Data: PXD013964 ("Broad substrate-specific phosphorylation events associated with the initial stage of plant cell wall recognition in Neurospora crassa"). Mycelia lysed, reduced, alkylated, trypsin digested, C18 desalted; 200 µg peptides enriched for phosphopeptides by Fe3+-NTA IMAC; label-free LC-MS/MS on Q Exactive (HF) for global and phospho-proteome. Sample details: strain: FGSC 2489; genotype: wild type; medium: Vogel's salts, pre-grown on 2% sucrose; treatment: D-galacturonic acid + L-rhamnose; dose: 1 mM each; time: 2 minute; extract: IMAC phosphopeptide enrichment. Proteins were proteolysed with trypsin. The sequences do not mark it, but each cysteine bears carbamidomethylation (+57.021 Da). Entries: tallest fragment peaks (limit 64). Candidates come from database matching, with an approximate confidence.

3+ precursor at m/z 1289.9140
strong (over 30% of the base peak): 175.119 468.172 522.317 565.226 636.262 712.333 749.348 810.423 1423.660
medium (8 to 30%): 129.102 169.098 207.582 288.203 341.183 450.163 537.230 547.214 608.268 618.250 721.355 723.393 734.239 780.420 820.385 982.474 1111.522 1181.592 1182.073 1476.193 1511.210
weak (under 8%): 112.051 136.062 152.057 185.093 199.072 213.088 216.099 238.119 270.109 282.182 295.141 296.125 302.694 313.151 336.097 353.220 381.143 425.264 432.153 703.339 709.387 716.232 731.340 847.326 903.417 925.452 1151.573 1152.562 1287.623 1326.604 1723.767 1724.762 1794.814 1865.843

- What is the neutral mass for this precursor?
  Subtract 1.00728 from the m/z and multiply the result by 3: 3866.720 Da.

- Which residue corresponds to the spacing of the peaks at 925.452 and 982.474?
  The residue matching the gap of 57.022 is glycine (G), residue mass 57.021.

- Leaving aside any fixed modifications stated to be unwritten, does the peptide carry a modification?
  Yes, list cyclisation to pyroglutamate on the N-terminus and phosphorylation on S5.

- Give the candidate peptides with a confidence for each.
  #1 (-17.03)-QGTES(+79.97)PALATSSTPDKPASLAAGNEPSQEGDSSNPHIR (98%)

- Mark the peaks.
  175.12 is y1+, 288.20 is y2+, 425.26 is y3+, 522.32 is y4+, 723.39 is y6+, 810.42 is y7+, 925.45 is y8+, 982.47 is y9+, 1111.52 is y10+, 1326.60 is y12+, 1423.66 is y13+, 712.33 is y13++, 1723.77 is y16+, 1794.81 is y17+, 1865.84 is y18+, 1287.62 is y25++, 1511.21 is y30++, 270.11 is b3+, 734.24 is b7+, 847.33 is b8+, 381.14 is b4-H2O+, 468.17 is b5-H3PO4+, 565.23 is b6-H3PO4+, 636.26 is b7-H3PO4+, 716.23 is b7-H2O+, 749.35 is b8-H3PO4+, 820.39 is b9-H3PO4+, 169.10 is int. PA, 185.09 is int. PS, 213.09 is int. PD, 216.10 is int. SQ, 282.18 is int. PAL, 295.14 is int. PSQ-H2O, 313.15 is int. PSQ, 336.10 is int. S(+79.97)PA, 341.18 is int. PDK, 353.22 is int. PALA, 1724.76 is y16+ isotope

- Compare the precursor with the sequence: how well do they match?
  The theoretical m/z is 1289.9150, which gives an error of -0.8 ppm.

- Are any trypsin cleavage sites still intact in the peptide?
  Missed cleavages: none.

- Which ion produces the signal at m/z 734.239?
  Ion b7+ is the peak at m/z 734.239: the first 7 residues (QGTESPA), charge 1+.

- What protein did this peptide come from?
  YAG7-like dimerisation domain-containing protein (NCU03399, Q7RY12), residues 26 to 63.